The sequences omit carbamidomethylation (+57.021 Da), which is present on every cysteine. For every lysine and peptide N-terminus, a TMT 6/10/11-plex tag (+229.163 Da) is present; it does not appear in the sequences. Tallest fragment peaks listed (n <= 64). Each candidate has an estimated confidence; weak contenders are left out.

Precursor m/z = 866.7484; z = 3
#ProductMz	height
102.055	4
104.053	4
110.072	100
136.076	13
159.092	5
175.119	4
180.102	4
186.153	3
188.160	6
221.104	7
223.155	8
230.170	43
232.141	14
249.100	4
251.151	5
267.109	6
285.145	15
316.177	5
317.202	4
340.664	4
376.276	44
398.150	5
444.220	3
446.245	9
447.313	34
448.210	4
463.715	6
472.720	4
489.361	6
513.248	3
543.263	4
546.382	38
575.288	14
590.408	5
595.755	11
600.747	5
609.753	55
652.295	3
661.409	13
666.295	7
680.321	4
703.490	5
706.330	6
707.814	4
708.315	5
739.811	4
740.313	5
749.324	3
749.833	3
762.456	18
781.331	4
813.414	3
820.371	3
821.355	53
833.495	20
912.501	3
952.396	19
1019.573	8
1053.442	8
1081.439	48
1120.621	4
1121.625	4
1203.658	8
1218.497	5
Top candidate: SEEMDMEHIM(+15.99)TWATDVAK
ID confidence: 0.99
Calculated monoisotopic mass: 2597.2217 Da | Explained intensity: 80% | Backbone bonds with an ion: 17 of 17 | Protein match: Mitogen-activated protein kinase kinase kinase 20 (Map3k20, Q9ESL4) | Position in protein: 99-116 | Taxon: Mus musculus | Order not fixed by the main ion series: none
Identified fragments:
102.055 imm E
104.053 imm M
110.072 imm H
159.092 imm W
223.155 internal HI-CO
230.170 tag ion
249.100 internal EH-H2O
251.151 internal HI
267.109 internal EH
317.202 b1
376.276 y1
398.150 internal MEH
446.245 b2
447.313 y2
546.382 y3
575.288 b3
600.747 b8-H2O++
609.753 b8++
661.409 y4
666.295 b9++
706.330 b4
739.811 b10++
740.313 b10++ 13C
762.456 y5
781.331 b11-H2O++
821.355 b5
833.495 y6
952.396 b6
1019.573 y7
1053.442 a7
1081.439 b7
1120.621 y8
1121.625 y8 13C
1203.658 y9-CH4SO
1218.497 b8

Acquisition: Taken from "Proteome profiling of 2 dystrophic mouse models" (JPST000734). The sample was taken from Mus musculus. The sample: strain: C57BL/6 background; material: tibialis anterior muscle; health: mixed: healthy and Duchenne muscular dystrophy models; multiplexed genotypes: wild type, mdx, mdx52 (3 mice each); fraction: IEF fraction 24. Protease used: trypsin. Fragmentation by HCD; spectra measured on Q Exactive.